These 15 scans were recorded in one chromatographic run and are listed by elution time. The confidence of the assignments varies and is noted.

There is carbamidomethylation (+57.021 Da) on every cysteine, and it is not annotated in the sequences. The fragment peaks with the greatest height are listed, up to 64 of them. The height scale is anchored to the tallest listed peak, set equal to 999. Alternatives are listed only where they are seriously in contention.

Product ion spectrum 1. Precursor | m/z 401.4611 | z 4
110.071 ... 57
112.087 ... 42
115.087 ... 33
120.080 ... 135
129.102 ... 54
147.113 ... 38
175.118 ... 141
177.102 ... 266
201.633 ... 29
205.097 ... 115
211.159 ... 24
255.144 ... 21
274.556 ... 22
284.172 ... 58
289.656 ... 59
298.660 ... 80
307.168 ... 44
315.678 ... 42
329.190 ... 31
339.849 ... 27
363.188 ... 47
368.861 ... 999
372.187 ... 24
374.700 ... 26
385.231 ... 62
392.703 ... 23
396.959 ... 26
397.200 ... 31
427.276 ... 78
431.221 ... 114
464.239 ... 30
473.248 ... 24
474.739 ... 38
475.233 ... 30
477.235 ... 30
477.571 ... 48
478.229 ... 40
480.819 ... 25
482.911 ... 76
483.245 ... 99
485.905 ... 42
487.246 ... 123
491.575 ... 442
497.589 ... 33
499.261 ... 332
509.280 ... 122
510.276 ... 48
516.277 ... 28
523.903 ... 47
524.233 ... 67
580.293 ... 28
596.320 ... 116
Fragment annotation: none
Best candidate: unassigned

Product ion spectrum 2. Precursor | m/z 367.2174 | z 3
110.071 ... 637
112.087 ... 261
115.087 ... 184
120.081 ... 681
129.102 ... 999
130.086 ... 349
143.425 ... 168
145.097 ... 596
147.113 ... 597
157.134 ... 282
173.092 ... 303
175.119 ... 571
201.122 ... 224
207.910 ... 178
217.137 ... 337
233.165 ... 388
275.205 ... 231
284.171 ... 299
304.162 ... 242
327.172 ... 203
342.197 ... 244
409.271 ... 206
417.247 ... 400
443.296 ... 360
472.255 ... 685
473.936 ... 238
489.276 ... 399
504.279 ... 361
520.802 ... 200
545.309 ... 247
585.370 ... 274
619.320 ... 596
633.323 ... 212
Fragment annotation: none
Best candidate: no reliable match

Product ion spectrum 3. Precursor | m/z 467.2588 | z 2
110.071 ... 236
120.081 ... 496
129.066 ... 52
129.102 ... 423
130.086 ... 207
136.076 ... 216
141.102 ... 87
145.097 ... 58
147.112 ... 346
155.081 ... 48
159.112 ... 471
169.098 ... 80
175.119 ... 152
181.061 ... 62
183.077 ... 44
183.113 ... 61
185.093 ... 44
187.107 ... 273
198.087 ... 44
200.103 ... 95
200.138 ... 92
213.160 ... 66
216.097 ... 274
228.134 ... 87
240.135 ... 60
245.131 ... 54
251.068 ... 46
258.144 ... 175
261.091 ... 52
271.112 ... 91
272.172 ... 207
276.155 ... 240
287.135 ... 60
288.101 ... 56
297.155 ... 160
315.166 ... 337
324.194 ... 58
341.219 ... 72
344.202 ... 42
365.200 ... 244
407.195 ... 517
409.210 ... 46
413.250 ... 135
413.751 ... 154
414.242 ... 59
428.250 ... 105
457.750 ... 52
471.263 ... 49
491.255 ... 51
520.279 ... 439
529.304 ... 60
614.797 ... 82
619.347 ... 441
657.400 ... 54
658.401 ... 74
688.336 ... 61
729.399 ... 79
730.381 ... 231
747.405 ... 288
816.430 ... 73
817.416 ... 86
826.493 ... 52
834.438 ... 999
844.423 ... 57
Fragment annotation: y1 (147.112), y2 (276.155), y3 (407.195), y4 (520.279), y5 (619.347), y6 (747.405), y7 (834.438), b2 (187.107), b3 (315.166), y1-H2O (129.102), y1-NH3 (130.086), y2-H2O (258.144), y6-H2O (729.399), y6-NH3 (730.381), y6-H2O 2+ (365.200), y7-H2O (816.430), y7-NH3 (817.416), y7-NH3 2+ (409.210), b2-H2O (169.098), b3-H2O (297.155), a2 (159.112), int. SQ-H2O (198.087), int. QV-CO (200.138), int. VI (213.160), int. SQ (216.097), int. QV (228.134), int. IM (245.131), int. ME (261.091), int. QVI (341.219), int. VIM (344.202), int. SQVI (428.250)
Best candidate: VSQVIMEK
Estimated probability: 0.99

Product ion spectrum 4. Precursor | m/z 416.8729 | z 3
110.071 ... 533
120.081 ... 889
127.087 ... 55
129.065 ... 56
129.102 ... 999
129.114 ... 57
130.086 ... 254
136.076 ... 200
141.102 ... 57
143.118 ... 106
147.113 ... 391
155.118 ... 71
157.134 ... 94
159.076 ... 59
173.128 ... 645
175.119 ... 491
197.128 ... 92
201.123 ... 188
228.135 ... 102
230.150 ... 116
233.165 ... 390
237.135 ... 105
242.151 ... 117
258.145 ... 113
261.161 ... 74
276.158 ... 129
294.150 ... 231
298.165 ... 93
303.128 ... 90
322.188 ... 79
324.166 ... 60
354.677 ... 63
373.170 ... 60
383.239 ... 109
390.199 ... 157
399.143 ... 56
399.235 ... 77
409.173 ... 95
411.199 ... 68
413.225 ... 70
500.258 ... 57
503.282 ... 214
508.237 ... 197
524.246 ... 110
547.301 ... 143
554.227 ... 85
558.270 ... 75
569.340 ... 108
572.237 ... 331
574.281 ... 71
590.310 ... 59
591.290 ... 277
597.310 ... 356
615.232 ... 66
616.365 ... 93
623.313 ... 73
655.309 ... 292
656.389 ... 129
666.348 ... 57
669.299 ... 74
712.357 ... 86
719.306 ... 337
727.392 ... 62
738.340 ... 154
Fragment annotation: none
Best candidate: no confident match

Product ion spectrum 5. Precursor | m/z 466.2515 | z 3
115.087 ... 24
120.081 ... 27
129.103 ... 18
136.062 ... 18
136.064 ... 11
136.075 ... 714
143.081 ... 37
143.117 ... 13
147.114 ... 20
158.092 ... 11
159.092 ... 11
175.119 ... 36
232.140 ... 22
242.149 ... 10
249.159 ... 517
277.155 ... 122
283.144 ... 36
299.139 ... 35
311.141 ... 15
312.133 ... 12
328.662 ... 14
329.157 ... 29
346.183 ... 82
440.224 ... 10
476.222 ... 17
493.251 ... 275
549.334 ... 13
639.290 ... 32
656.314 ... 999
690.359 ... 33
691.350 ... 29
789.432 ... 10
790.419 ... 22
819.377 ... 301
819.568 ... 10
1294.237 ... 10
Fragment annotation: none
Best candidate: no reliable match

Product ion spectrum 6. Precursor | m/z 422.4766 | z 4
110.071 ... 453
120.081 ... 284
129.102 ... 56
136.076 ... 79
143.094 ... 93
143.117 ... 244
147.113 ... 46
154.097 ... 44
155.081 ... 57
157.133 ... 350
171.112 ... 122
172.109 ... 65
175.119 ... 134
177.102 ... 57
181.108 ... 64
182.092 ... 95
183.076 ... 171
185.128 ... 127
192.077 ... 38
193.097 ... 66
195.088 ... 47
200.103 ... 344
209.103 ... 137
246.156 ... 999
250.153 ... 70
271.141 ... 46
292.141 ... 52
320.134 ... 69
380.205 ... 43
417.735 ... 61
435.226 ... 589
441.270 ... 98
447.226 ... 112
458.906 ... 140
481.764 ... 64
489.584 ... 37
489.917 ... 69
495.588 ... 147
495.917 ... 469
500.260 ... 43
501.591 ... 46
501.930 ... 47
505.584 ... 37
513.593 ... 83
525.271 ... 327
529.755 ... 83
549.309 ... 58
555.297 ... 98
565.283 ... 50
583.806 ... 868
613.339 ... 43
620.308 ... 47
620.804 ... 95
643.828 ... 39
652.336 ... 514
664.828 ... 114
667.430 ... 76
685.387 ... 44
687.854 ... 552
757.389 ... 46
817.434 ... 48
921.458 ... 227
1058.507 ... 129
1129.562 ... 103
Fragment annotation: y1 (175.119), y2 (246.156), y7 2+ (417.735), y8 2+ (481.764), y9 2+ (555.297), y10 2+ (583.806), y11 2+ (652.336), y11 3+ (435.226), y12 2+ (687.854), y12 3+ (458.906), y13 3+ (501.591), y14 3+ (525.271), b2 (185.128), y4-NH3 (500.260), y5-NH3 (613.339), y7-NH3 (817.434), y11-NH3 2+ (643.828), a2 (157.133), int. AQ-CO (172.109), int. AH-CO (181.108), int. HG (195.088), int. AQ (200.103), int. AH (209.103), int. AQA (271.141), imm(H) (110.071), imm(F) (120.081), y13 3+ 13C (501.930)
Best candidate: LAQAHGFQGFLRDAR
Estimated probability: 0.99

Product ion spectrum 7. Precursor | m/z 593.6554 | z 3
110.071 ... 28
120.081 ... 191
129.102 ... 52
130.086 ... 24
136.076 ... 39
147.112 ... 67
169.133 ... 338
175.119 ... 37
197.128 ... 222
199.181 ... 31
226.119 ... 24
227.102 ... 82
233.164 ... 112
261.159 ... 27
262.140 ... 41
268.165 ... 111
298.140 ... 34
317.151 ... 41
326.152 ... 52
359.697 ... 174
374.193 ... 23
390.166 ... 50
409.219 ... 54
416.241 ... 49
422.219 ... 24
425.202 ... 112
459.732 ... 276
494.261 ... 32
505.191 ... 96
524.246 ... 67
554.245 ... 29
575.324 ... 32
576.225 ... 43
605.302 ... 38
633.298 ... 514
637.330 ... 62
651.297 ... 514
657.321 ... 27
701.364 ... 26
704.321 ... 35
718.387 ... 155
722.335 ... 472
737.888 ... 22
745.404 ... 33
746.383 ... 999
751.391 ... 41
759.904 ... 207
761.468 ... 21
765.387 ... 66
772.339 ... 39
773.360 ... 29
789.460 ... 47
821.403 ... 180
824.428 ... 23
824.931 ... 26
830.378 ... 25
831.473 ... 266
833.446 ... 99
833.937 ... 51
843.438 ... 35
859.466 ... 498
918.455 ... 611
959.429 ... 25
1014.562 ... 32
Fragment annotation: y1 (175.119), y3 (409.219), y4 (524.246), y5 (637.330), y6 (765.387), y13 2+ (759.904), y14 2+ (833.446), b2 (261.159), b7 (789.460), b9 (1014.562), y6-H2O 2+ (374.193), y13-NH3 2+ (751.391), y14-H2O 2+ (824.428), y14-NH3 2+ (824.931), a2 (233.164), a7 (761.468), imm(F) (120.081), imm(Y) (136.076)
Best candidate: LFTIRGTPQQIDYAR
Estimated probability: 0.90
Likely also present: FAREEIIPVAPEYDK (3+), giving y1 (147.112), y2 (262.140), y3 (425.202), y4 (554.245), b5 (633.298), y5 (651.297), y6 (722.335), b6 (746.383), y7 (821.403), b7 (859.466), y8 (918.455)

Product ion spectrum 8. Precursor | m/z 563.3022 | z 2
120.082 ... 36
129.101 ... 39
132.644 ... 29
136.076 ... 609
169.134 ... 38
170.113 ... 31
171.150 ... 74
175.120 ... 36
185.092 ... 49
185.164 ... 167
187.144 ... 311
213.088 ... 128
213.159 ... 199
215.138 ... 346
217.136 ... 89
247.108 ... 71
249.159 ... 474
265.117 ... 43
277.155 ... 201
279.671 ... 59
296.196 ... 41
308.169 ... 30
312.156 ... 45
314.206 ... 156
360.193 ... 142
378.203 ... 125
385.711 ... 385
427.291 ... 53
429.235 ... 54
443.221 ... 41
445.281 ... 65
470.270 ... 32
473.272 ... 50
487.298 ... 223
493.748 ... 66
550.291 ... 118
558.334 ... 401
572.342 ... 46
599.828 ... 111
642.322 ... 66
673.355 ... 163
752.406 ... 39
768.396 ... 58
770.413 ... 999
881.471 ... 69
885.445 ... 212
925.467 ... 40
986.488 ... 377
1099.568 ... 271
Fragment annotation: y1 (175.120), y6 (768.396), y7 (881.471), b5 (558.334), b7-H2O (770.413), a2 (217.136), int. ILS-H2O (296.196), int. ILS (314.206), imm(Y) (136.076)
Best candidate: LMILSTEYR
Estimated probability: 0.30
Lower-ranked matches: KDLTEYLSR with an M+1 precursor (0.10)
Another sequence also explains some of the peaks.
Likely also present: LYTLVLTDPDAPSRK (3+), giving b2 (277.155), b3 (378.203), y4 (487.298), y8 (885.445), y9 (986.488), y10 (1099.568)

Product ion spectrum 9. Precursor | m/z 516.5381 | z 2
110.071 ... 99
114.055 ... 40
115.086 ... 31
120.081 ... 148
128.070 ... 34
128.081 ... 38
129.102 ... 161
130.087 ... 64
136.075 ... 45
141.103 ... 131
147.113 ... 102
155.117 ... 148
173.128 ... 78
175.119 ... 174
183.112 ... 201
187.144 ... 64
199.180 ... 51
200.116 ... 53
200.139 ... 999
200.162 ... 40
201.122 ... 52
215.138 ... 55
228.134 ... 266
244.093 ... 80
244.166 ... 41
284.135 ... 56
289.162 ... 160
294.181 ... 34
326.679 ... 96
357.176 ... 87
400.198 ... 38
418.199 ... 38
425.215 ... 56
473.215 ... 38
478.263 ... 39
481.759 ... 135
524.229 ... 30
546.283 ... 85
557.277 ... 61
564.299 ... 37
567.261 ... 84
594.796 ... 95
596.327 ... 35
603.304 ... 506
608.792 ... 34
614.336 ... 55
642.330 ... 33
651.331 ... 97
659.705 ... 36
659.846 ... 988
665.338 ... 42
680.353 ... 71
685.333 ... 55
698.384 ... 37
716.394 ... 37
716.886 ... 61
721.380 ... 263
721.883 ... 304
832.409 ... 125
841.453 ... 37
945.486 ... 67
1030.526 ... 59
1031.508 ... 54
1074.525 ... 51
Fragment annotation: none
Best candidate: no peptide assigned

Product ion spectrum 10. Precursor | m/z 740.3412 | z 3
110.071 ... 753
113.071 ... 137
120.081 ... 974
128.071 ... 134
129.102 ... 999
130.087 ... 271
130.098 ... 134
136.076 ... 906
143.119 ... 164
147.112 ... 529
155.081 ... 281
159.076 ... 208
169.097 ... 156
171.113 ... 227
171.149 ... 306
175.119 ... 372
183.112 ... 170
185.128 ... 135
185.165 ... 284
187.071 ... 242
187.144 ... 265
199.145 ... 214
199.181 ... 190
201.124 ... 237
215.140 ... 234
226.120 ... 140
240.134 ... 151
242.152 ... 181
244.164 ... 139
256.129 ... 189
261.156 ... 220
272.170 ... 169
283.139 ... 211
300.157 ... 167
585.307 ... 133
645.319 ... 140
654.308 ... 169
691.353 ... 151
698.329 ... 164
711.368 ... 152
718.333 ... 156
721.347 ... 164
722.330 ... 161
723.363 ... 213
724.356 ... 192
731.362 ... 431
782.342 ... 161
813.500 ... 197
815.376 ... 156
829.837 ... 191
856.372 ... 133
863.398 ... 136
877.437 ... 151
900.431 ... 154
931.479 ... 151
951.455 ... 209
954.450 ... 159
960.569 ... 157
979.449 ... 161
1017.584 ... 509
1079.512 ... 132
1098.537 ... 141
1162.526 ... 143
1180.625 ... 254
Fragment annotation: none
Best candidate: unassigned

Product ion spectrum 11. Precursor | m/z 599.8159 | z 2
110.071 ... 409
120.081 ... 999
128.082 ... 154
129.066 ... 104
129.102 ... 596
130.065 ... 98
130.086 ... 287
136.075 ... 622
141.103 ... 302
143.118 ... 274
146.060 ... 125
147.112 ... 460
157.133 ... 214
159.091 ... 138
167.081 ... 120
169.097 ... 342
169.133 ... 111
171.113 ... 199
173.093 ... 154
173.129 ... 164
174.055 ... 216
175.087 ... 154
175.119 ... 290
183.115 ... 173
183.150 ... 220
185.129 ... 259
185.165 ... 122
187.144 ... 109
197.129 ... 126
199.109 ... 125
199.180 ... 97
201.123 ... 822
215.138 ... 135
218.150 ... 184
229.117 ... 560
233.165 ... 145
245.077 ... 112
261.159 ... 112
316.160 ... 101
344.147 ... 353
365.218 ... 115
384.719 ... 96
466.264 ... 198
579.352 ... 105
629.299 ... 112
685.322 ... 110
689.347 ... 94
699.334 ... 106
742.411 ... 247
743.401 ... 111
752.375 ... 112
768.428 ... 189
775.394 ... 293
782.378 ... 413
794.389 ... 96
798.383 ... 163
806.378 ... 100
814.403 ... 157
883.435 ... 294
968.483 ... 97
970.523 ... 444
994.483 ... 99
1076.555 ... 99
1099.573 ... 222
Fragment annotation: y1 (175.119), y6 (768.428), y6 2+ (384.719), y8 (970.523), y9 (1099.573), b2 (229.117), b7 (782.378), a2 (201.123), imm(H) (110.071)
Best candidate: VEAMLHTLER
Estimated probability: 0.30

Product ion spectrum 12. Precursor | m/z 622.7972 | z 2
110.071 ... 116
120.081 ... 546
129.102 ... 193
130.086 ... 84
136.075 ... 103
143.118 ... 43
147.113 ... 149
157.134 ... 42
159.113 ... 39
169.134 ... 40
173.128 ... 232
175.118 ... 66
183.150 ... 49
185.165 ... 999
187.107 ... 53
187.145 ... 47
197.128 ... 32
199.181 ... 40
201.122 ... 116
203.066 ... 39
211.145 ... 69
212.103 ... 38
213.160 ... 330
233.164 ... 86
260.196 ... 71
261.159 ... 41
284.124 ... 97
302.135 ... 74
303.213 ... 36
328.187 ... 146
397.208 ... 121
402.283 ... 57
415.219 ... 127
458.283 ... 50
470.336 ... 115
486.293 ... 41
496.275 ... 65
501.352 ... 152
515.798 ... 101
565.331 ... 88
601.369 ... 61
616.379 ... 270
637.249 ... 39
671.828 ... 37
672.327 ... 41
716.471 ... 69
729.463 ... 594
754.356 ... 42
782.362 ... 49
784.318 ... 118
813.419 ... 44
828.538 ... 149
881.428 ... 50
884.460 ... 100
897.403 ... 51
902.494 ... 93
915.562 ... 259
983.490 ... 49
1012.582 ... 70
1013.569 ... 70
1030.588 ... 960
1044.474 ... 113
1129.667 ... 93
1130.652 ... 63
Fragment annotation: y1 (147.113), y5 (637.249), y6 (784.318), y7 (897.403), y8 (1044.474), b2 (201.122), y1-H2O (129.102), y1-NH3 (130.086), a2 (173.128), imm(F) (120.081)
Best candidate: SLFLFDEMDK
Estimated probability: 0.70
Lower-ranked matches: SIFIFDEMDK (0.10)
Leucine and isoleucine cannot be told apart here.

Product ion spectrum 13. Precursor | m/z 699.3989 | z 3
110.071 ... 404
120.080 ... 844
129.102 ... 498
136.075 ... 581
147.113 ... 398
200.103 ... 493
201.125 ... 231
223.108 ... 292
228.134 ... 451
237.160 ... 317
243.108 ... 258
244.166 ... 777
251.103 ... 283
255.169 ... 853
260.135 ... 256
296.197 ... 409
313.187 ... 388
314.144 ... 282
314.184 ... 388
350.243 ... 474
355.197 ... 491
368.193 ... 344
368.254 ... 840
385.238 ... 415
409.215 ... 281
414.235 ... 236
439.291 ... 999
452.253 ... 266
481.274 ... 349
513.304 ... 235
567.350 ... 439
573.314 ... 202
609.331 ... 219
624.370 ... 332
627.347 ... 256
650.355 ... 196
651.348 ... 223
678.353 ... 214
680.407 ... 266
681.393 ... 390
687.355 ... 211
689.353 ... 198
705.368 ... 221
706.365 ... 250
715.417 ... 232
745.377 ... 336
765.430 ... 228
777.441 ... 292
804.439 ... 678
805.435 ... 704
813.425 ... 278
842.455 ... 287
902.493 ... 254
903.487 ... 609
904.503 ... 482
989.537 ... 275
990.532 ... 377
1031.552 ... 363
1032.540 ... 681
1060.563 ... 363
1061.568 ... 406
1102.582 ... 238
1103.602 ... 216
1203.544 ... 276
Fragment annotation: none
Best candidate: unidentified

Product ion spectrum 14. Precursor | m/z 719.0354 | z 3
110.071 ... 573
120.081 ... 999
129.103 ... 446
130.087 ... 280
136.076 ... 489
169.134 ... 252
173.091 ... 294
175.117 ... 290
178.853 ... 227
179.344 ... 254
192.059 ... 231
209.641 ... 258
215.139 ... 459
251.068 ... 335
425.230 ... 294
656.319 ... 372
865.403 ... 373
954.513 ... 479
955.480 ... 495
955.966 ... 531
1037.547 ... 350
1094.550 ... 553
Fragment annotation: none
Best candidate: unidentified

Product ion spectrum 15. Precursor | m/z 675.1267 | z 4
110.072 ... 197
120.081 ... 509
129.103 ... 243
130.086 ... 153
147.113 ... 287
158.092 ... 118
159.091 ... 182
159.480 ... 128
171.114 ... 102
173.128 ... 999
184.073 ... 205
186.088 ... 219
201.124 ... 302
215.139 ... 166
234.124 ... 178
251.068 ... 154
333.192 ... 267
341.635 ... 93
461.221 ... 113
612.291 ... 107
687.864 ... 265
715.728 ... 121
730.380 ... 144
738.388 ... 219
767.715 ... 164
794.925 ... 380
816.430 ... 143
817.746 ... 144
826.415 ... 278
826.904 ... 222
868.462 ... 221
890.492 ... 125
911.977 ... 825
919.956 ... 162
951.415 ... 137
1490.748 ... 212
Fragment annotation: none
Best candidate: unassigned

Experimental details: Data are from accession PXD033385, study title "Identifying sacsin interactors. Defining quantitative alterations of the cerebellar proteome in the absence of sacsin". Species listed for the study: Homo sapiens and Mus musculus. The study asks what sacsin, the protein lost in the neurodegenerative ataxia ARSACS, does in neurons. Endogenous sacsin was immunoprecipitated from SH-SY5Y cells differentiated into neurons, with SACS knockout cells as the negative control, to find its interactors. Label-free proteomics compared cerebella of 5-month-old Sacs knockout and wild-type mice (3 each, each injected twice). Digestion: trypsin. The peptide ions were fragmented by HCD.